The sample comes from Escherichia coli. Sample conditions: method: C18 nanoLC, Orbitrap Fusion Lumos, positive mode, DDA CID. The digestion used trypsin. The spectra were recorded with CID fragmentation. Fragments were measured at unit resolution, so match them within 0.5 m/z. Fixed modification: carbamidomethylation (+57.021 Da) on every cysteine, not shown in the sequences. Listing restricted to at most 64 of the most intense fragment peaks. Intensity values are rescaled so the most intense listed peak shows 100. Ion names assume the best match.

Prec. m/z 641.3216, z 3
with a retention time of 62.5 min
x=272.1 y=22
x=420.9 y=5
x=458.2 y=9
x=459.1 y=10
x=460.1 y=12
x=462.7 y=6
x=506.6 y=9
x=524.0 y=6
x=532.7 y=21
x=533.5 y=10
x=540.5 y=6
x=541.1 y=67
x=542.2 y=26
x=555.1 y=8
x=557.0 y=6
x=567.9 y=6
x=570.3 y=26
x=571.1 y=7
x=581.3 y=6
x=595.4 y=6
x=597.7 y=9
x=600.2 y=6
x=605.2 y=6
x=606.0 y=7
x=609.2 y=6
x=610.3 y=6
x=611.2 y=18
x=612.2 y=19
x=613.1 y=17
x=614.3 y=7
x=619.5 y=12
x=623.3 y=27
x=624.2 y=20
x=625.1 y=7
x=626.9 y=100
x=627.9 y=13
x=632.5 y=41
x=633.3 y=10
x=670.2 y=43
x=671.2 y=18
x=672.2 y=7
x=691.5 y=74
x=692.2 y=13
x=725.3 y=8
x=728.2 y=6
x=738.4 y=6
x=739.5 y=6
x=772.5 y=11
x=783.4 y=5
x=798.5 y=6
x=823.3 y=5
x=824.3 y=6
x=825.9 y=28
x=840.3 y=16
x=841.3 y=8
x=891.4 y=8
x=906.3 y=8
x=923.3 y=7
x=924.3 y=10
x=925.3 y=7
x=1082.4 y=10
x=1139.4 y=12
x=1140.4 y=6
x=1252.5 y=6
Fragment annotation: y(2) (272.1), y(5) (541.1), y(6) (670.2), y(7) (783.4), y(8) (840.3), y(8)(2+) (420.9), b(5) (610.3), b(6) (738.4), b(7) (924.3), b(7)(2+) (462.7), b(8)(2+) (506.6), b(9) (1082.4), b(10) (1139.4), b(10)(2+) (570.3), b(11) (1252.5), b(11)(2+) (626.9), b(12)(2+) (691.5), y(8)-NH3 (823.3), b(7)-H2O (906.3), b(9)-H2O(2+) (532.7), b(15)(2+) or y(15)-H2O(2+) (825.9), y(5) M+1 (542.2), y(6) M+1 (671.2), y(8) M+1 (841.3), b(7) M+1 (925.3), b(10) M+1 (1140.4)
Peptide call: [Delta:H(2)C(2)]-RADQIQWSAGIEPGDPR - 65%